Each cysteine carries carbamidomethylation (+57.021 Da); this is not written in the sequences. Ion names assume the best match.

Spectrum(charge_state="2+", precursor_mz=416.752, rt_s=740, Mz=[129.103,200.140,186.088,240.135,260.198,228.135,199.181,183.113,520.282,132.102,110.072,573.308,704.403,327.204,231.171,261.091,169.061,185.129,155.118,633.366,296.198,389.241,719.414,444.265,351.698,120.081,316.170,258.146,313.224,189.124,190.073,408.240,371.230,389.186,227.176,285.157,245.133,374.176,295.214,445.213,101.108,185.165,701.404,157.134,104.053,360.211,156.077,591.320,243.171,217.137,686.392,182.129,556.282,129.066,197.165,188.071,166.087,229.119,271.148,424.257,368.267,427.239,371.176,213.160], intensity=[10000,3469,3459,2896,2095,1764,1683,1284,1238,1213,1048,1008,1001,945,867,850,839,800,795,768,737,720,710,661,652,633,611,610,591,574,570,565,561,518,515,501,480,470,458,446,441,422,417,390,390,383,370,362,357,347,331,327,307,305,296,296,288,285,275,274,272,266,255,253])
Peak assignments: y1 +L 132.102 | y2 +K 260.198 | y3 +E 389.241 | y4 +M 520.282 | y5 +I 633.366 | y6 +A 704.403 | b2 +KA 200.140 | b3 +I 313.224 | b4 +M 444.265 | b5 +E 573.308 | b6 +K 701.404 | y2-NH3 243.171 | y3-H2O 371.230 | y6-H2O 686.392 | b2-H2O 182.129 | b2-NH3 183.113 | b3-H2O 295.214 | b3-NH3 296.198 | b4-NH3 427.239 | b5-NH3 556.282 | a1 101.108 | precursor-NH3 2+ 408.240 | internal AIM 316.170 | internal MEK-H2O 371.176 | internal IME 374.176 | internal MEK 389.186 | internal AIME 445.213 | imm(M) 104.053
Call: KAIMEKL 0.99
Mods: none
Chemical formula: C37H69N9O10S
Calculated mass: 831.4888 Da
Cleavages seen: 6 of 6
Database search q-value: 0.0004
From protein: Plasma protease C1 inhibitor (SERPING1, P05155)
Protein positions: 380-386
Species: Homo sapiens
Neutral mass: 831.489 Da
Stretches of unproven order: none

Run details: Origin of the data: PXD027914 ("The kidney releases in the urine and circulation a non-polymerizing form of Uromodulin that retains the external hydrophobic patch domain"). The sample comes from Homo sapiens. Conditions of this sample: method: Orbitrap Fusion Lumos, chymotrypsin digest, EThcD. Enzymatic digestion was performed using chymotrypsin. MS/MS fragmentation: HCD.